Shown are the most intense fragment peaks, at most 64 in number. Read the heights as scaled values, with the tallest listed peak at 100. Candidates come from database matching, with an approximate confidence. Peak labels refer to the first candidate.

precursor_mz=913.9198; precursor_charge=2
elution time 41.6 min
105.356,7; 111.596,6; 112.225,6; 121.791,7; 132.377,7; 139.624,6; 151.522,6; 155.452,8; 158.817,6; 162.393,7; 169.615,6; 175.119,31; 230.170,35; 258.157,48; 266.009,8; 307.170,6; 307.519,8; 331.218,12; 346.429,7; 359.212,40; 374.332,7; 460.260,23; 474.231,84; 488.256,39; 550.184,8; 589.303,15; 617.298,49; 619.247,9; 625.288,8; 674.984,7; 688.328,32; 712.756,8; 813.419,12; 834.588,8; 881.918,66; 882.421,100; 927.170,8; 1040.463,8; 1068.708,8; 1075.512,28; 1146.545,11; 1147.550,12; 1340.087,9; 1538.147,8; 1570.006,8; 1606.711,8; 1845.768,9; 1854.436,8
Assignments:
m/z 175.119: y1
m/z 230.170: tag ion
m/z 258.157: y2-CH4SO
m/z 331.218: a1
m/z 359.212: b1
m/z 460.260: a2
m/z 474.231: y4-CH4SO
m/z 488.256: b2
m/z 589.303: a3
m/z 617.298: b3
m/z 688.328: y6-CH4SO
m/z 813.419: b5
m/z 881.918: parent-CH4SO 2+
m/z 882.421: parent-CH4SO 2+ isotope
m/z 1075.512: b7
m/z 1146.545: y10-CH4SO
m/z 1147.550: y10-CH4SO isotope
Leading candidate: [TMT6plex]-EEEPVFDVDSEM[Oxidation]R
Match confidence: 0.99
Modifications: a TMT 6/10/11-plex tag on the N-terminus and oxidation on M12
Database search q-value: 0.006
Protein match: Titin (Ttn, A2ASS6)
Organism: Mus musculus
Stretches of unproven order: P4-V5, F6-D7, V8-M12

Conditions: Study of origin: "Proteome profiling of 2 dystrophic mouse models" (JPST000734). Origin (species): Mus musculus. Conditions of this sample: strain: C57BL/6 background; material: tibialis anterior muscle; health: mixed: healthy and Duchenne muscular dystrophy models; multiplexed genotypes: wild type, mdx, mdx52 (3 mice each); fraction: IEF fraction 02. The proteins were cleaved with trypsin. Run on Q Exactive, fragmented with HCD.